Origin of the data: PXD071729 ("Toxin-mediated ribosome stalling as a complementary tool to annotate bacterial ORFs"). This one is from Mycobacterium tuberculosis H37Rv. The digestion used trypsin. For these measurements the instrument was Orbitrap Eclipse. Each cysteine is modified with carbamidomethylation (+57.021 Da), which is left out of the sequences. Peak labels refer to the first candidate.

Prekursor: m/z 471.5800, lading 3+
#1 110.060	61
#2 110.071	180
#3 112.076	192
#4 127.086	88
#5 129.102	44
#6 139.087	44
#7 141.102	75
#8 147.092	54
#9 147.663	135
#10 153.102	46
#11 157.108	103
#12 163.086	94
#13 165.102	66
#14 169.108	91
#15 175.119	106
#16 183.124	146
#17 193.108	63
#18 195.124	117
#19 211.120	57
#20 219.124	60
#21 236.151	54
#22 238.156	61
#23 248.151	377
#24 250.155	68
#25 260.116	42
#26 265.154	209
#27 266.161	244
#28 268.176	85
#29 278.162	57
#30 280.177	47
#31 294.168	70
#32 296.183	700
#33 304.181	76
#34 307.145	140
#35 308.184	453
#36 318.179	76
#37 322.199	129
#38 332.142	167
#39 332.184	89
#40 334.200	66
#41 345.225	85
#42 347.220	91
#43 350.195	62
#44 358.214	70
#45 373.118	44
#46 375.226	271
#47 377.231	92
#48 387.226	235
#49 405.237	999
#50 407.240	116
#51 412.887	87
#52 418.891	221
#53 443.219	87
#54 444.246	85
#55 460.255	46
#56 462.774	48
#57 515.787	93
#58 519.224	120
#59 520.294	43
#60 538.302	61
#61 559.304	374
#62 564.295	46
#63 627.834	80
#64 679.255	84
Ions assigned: y1 +R 175.12, y3 +AV 345.23, y4 +D 460.26, y6^2+ +RV 358.21, y9^2+ +TVD 515.79, y10^2+ +S 559.30, y11^2+ +H 627.83, y11^3+ 418.89, y1-H2O 157.11, immonium H 110.07
Peptide candidates:
#1 SAHSTVDRVDAVR | probable, 90%
Modified residues: none
Molecular formula: C57H97N21O21
Precursor error: +1.0 ppm
Bond coverage: 7 of 12
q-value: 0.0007